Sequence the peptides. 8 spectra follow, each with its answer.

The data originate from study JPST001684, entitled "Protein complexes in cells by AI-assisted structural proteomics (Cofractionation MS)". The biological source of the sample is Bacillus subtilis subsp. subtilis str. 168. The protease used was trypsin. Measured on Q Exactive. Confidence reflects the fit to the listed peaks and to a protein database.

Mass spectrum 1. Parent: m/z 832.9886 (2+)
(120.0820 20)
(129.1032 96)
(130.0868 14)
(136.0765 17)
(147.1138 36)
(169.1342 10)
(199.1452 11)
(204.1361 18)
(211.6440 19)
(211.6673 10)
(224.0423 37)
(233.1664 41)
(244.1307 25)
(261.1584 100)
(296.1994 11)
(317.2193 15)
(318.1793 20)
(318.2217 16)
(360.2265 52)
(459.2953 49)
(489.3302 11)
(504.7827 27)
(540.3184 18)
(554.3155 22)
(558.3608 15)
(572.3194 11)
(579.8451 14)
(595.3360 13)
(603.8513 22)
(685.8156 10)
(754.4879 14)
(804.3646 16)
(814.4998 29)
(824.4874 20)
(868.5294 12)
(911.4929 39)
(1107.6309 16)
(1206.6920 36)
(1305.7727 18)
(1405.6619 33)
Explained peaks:
mz,ion
147.11,y1
261.16,y2
360.23,y3
459.30,y4
558.36,y5
754.49,y7
868.53,y8
911.49,b8
504.78,b9²⁺
1107.63,b10
554.32,b10²⁺
1206.69,b11
603.85,b11²⁺
1305.77,b12
129.10,y1-H2O
130.09,y1-NH3
244.13,y2-NH3
296.20,b3-NH3
595.34,b11-NH3²⁺
824.49,precursor-NH3²⁺
199.15,int. VV
ID: KALEQNLNPVVVVNK, secure, 99%
PTMs: none
Matched intensity: 64%
Source protein: Large ribosomal subunit assembly factor BipA (bipA, O07631)
Precursor neutral mass: 1663.963 Da

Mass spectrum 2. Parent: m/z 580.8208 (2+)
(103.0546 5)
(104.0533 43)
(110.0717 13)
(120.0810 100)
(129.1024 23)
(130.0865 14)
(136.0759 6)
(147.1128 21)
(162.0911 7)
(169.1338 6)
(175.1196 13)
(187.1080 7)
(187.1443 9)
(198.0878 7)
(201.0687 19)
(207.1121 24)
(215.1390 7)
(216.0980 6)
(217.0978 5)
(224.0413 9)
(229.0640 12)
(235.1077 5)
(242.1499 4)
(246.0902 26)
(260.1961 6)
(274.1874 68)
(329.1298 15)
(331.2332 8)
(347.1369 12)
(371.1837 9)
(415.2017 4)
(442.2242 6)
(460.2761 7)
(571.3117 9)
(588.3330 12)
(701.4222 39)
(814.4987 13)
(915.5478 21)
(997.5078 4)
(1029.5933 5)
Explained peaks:
mz,ion
147.11,y1
260.20,y2
331.23,y3
460.28,y4
588.33,y5
701.42,y6
814.50,y7
915.55,y8
1029.59,y9
246.09,b2
347.14,b3
129.10,y1-H2O
130.09,y1-NH3
571.31,y5-NH3
229.06,b2-NH3
329.13,b3-H2O
997.51,b9-NH3
187.14,int. TL-CO
198.09,int. NT-H2O
215.14,int. TL
216.10,int. NT
242.15,int. IQ
104.05,Imm-M
ID: MNTLIQEAIK, secure, 99%
PTMs: none
Matched intensity: 51%
Source protein: TPR repeat-containing protein YpiA (ypiA, P54389)
Precursor neutral mass: 1159.627 Da

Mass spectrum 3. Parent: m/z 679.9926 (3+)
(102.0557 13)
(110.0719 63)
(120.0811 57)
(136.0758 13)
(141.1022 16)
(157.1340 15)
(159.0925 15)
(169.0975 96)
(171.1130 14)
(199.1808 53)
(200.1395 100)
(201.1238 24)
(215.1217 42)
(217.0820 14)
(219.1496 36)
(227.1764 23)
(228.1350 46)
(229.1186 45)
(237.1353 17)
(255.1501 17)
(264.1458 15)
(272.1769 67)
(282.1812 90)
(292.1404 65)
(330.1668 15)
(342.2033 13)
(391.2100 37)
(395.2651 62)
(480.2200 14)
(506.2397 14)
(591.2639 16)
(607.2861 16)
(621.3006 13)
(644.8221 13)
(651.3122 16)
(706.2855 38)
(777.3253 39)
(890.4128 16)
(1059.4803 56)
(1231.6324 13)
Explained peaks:
mz,ion
591.26,y5
706.29,y6
777.33,y7
890.41,y8
651.31,b5
219.15,a2
102.06,Imm-E
120.08,Imm-F
ID: FVEQFPTVEALADADEEK, probable, 90%
PTMs: none
Matched intensity: 17%
Source protein: Adenine DNA glycosylase (mutY, O31584)
Precursor neutral mass: 2036.956 Da

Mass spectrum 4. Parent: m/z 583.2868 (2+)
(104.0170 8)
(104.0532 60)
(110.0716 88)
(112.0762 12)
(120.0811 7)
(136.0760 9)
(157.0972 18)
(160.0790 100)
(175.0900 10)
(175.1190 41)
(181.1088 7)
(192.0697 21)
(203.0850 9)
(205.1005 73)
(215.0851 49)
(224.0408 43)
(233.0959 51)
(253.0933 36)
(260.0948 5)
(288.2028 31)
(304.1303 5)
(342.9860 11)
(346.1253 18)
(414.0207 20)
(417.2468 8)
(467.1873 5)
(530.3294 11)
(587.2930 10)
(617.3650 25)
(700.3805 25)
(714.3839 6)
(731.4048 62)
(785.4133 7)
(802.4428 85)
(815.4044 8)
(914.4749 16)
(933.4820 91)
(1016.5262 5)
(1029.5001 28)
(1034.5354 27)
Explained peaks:
mz,ion
175.12,y1
288.20,y2
417.25,y3
530.33,y4
617.37,y5
731.40,y6
802.44,y7
933.48,y8
1034.54,y9
233.10,b2
714.38,y6-NH3
785.41,y7-NH3
1016.53,y9-H2O
215.09,b2-H2O
346.13,b3-H2O
205.10,a2
175.09,int. MA-CO
203.09,int. MA
304.13,int. TMA
104.05,Imm-M
ID: MTMANSLELR, secure, 99%
PTMs: none
Matched intensity: 59%
Source protein: Asparagine synthetase [glutamine-hydrolyzing] 1 (asnB, P54420)
Precursor neutral mass: 1164.559 Da

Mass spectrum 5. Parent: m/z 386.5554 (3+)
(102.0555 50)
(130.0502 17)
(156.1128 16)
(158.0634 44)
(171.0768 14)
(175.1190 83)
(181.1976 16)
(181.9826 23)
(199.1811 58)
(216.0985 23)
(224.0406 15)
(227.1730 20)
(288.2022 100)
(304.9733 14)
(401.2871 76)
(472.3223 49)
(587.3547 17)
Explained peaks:
mz,ion
175.12,y1
288.20,y2
401.29,y3
472.32,y4
587.35,y5
227.17,b2
199.18,a2
216.10,int. SGA
102.06,Imm-E
ID: LLSGAEDALLR, secure, 99%
PTMs: none
Matched intensity: 75%
Source protein: 6,7-dimethyl-8-ribityllumazine synthase (ribH, P11998)
Precursor neutral mass: 1156.644 Da

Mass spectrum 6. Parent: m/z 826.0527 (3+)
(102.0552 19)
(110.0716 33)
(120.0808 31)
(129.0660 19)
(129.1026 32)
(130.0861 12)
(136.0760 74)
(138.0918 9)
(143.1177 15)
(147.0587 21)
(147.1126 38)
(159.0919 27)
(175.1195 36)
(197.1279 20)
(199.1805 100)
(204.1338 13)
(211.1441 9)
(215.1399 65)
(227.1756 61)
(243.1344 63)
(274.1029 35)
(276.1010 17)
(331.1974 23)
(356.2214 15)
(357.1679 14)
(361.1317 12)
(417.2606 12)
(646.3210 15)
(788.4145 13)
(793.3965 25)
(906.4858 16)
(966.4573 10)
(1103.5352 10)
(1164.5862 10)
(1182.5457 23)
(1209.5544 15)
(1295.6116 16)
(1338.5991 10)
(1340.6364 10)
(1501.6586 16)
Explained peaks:
mz,ion
175.12,y1
417.26,y3
646.32,y5
793.40,y6
906.49,y7
1209.55,y9
1338.60,y10
1501.66,y11
227.18,b2
199.18,a2
197.13,int. LT-H2O
215.14,int. LT
243.13,int. EI
276.10,int. TC[+71.0371]
361.13,int. C[+71.0371]W
102.06,Imm-E
120.08,Imm-F
136.08,Imm-Y
159.09,Imm-W
ID: ILTC[+71.0371]WC[+71.0371]IYEC[+71.0371]EIFNDNKR, probable, 90%
Source protein: Uncharacterized metallophosphoesterase-like protein YydB (yydB, Q45600)
Precursor neutral mass: 2475.136 Da

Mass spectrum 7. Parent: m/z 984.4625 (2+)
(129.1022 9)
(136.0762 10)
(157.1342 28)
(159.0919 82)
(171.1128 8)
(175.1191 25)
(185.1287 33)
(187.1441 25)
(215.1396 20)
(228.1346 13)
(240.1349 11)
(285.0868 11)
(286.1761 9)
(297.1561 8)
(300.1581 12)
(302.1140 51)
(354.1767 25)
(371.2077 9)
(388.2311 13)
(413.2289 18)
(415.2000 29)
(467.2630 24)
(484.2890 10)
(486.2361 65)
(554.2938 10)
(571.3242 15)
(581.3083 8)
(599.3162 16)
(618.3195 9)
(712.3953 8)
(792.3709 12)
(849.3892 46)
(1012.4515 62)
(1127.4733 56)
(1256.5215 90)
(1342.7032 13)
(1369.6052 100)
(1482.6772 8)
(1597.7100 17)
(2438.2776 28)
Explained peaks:
mz,ion
175.12,y1
388.23,y3
618.32,y5
792.37,y6
849.39,y7
1012.45,y8
1127.47,y9
1256.52,y10
1369.61,y11
1482.68,y12
1597.71,y13
185.13,b2
371.21,b3
486.24,b4
599.32,b5
712.40,b6
581.31,b5-H2O
157.13,a2
571.32,a5
302.11,int. WD
415.20,int. LWD
136.08,Imm-Y
159.09,Imm-W
ID: ALWDILEDYGC[+71.0371]TENVR, probable, 90%
Source protein: ATP phosphoribosyltransferase regulatory subunit (hisZ, O34459)
Precursor neutral mass: 1966.910 Da

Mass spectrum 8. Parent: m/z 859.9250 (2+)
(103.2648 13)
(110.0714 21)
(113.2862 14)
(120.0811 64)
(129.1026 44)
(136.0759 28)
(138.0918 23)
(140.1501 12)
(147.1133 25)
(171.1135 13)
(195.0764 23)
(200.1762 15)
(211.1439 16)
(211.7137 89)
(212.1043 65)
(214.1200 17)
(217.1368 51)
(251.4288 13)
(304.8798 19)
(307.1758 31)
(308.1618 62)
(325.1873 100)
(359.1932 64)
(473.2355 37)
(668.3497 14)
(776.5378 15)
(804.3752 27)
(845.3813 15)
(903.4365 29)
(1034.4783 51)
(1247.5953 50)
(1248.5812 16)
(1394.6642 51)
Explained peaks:
mz,ion
147.11,y1
359.19,y3
473.24,y4
804.38,y7
903.44,y8
1034.48,y9
1247.60,y11
1394.66,y12
212.10,b2
325.19,b3
129.10,y1-H2O
195.08,b2-NH3
307.18,b3-H2O
308.16,b3-NH3
211.14,int. PL
214.12,int. NV
120.08,Imm-F
ID: NPLFNVMVTTENPDK, secure, 99%
PTMs: none
Matched intensity: 67%
Source protein: Surfactin synthase subunit 2 (srfAB, Q04747)
Precursor neutral mass: 1717.835 Da